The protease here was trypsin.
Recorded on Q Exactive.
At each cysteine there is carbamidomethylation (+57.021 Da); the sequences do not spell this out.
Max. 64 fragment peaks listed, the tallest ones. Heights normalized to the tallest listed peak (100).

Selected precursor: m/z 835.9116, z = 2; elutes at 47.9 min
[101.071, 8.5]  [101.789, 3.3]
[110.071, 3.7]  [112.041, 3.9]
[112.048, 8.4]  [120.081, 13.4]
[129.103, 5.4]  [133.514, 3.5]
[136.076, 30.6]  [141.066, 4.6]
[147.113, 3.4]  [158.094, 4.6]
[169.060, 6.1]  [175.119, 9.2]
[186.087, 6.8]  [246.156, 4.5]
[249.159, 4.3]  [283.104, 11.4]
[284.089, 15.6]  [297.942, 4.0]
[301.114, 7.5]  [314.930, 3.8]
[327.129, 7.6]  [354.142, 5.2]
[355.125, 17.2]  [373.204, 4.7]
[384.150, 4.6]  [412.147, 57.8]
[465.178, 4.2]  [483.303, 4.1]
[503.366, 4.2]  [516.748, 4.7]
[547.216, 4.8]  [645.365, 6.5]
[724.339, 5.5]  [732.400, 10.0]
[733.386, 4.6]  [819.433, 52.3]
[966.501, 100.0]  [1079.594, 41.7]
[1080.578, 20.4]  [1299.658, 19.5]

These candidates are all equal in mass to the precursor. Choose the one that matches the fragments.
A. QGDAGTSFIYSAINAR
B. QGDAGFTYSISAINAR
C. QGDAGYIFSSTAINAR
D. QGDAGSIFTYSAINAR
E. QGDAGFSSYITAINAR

The answer is C.

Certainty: 0.99
Fragment assignments: {"175.119": "y1", "246.156": "y2", "645.365": "y6", "732.400": "y7", "819.433": "y8", "966.501": "y9", "1299.658": "y12", "186.087": "b2", "301.114": "b3", "169.060": "b2-NH3", "283.104": "b3-H2O", "284.089": "b3-NH3", "354.142": "b4-H2O", "355.125": "b4-NH3", "412.147": "b5-NH3", "101.071": "a1", "158.094": "a2", "120.081": "imm(F)", "136.076": "imm(Y)"}